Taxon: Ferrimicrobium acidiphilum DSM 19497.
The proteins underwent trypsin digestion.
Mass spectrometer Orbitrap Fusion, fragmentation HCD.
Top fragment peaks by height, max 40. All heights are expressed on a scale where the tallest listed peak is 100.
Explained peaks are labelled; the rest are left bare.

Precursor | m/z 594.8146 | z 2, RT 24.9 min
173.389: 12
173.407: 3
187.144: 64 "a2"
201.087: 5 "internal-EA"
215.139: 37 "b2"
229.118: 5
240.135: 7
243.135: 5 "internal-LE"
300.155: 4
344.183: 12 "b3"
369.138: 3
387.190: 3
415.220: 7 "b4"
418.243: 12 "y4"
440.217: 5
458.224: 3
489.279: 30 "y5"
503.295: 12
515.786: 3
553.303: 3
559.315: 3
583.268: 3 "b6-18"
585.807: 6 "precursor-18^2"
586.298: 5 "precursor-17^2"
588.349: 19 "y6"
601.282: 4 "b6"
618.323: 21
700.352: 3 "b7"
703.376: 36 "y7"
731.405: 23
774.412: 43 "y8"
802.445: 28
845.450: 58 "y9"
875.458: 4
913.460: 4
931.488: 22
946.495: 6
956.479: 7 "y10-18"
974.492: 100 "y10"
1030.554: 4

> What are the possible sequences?
TLEAADVAATAR
Conf.: 99%
Next best: none found

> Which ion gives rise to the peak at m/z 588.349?
Peak at m/z 588.349, assigned y6: the last 6 residues (VAATAR), charge 1+.

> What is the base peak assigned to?
m/z 974.492 is y10: the last 10 residues (EAADVAATAR), charge 1+.

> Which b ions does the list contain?
b2, b3, b4, b6 and b7.